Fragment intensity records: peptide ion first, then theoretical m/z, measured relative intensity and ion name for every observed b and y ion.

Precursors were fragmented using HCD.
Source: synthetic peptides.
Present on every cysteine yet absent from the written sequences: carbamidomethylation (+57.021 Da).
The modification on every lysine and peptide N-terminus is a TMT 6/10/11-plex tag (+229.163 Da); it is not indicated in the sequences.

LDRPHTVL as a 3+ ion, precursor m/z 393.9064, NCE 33
132.102|21 y(1)
231.170|5 y(2)
307.695|6 b(3)^2
343.254|2 b(1)
356.221|5 b(4)^2
424.751|100 b(5)^2
458.281|11 b(2)
475.274|44 b(6)^2
524.809|12 b(7)^2
614.382|2 b(3)
711.435|1 b(4)

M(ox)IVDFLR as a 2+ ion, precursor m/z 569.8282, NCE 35
175.119|62 y(1)
288.203|3 y(2)
377.206|5 b(1)
435.271|100 y(3)
490.290|6 b(2)
550.298|3 y(4)
589.358|4 b(3)
649.367|6 y(5)
704.385|23 b(4)
762.451|13 y(6)
851.453|12 b(5)
964.538|3 b(6)

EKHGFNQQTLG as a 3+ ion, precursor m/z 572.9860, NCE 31
189.123|29 y(2)
290.171|9 y(3)
358.739|2 b(2)^2
359.213|2 b(1)
427.268|22 b(3)^2
455.779|9 b(4)^2
529.313|29 b(5)^2
586.335|62 b(6)^2
650.364|100 b(7)^2
714.393|89 b(8)^2
764.917|51 b(9)^2

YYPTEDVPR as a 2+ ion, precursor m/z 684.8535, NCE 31
175.119|12 y(1)
272.172|17 y(2)
371.240|99 y(3)
393.234|33 b(1)
486.267|12 y(4)
556.297|41 b(2)
716.357|1 y(6)
754.397|3 b(4)
813.410|32 y(7)
883.440|12 b(5)
976.473|25 y(8)
998.467|100 b(6)
1097.535|23 b(7)
1194.588|3 b(8)

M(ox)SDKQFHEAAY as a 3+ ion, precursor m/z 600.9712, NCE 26
182.081|17 y(1)
253.118|12 y(2)
453.198|8 y(4)
468.765|4 b(4)^2
532.794|25 b(5)^2
590.257|17 y(5)
606.328|100 b(6)^2
611.825|12 y(8)^2
674.858|75 b(7)^2
739.379|33 b(8)^2
774.898|17 b(9)^2
810.416|17 b(10)^2

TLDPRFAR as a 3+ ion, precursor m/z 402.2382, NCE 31
175.119|3 y(1)
275.166|2 y(4)^2
323.693|100 y(5)^2
331.218|3 b(1)
393.224|4 y(3)
444.302|3 b(2)
559.329|37 b(3)

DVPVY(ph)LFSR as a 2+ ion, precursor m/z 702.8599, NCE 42
175.119|32 y(1)
262.151|17 y(2)
345.197|100 b(1)
409.219|8 y(3)
444.266|47 b(2)
481.231|1 y(7)^2
522.303|6 y(4)
541.318|7 b(3)
640.387|30 b(4)
765.333|3 y(5)
864.402|2 y(6)
883.416|12 b(5)
961.454|16 y(7)
996.500|3 b(6)
1060.523|11 y(8)

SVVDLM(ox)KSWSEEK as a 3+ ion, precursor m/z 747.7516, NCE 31
317.202|24 b(1)
376.276|41 y(1)
416.271|24 b(2)
505.318|24 y(2)
515.339|24 b(3)
624.375|18 b(7)^2
630.366|100 b(4)
634.361|18 y(3)
667.891|24 b(8)^2
676.385|24 y(7)^2
721.393|47 y(4)
743.450|18 b(5)
749.902|12 y(8)^2
760.931|18 b(9)^2
804.447|12 b(10)^2
806.444|71 y(9)^2
863.958|12 y(10)^2
868.968|12 b(11)^2
890.485|6 b(6)
907.472|24 y(5)
913.492|18 y(11)^2
933.490|18 b(12)^2

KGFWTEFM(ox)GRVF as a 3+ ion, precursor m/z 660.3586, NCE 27
166.086|21 y(1)
265.155|17 y(2)
294.218|18 b(1)^2
322.728|10 b(2)^2
396.263|61 b(3)^2
478.277|15 y(4)
489.302|56 b(4)^2
539.826|34 b(5)^2
604.347|100 b(6)^2
625.313|7 y(5)
677.882|34 b(7)^2
751.399|20 b(8)^2
772.381|20 y(6)
901.424|13 y(7)
1002.471|14 y(8)

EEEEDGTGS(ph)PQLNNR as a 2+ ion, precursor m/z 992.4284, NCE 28
175.119|5 y(1)
289.162|5 y(2)
359.213|8 b(1)
403.205|13 y(3)
488.255|6 b(2)
516.289|7 y(4)
617.298|8 b(3)
741.400|100 y(6)
746.341|7 b(4)
861.368|59 b(5)
965.420|3 y(8)
1019.437|3 b(7)
1123.489|19 y(10)
1238.516|2 y(11)
1468.568|2 b(11)

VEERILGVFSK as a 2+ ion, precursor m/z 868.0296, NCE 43
329.239|100 b(1)
376.276|87 y(1)
458.281|90 b(2)
463.308|67 y(2)
513.811|4 b(7)^2
574.871|25 y(8)^2
587.324|55 b(3)
610.376|54 y(3)
639.393|33 y(9)^2
703.914|7 y(10)^2
709.445|16 y(4)
743.425|51 b(4)
766.466|52 y(5)
856.509|7 b(5)
879.550|30 y(6)
969.593|7 b(6)
992.634|23 y(7)
1026.615|9 b(7)
1359.783|6 b(10)
1406.820|4 y(10)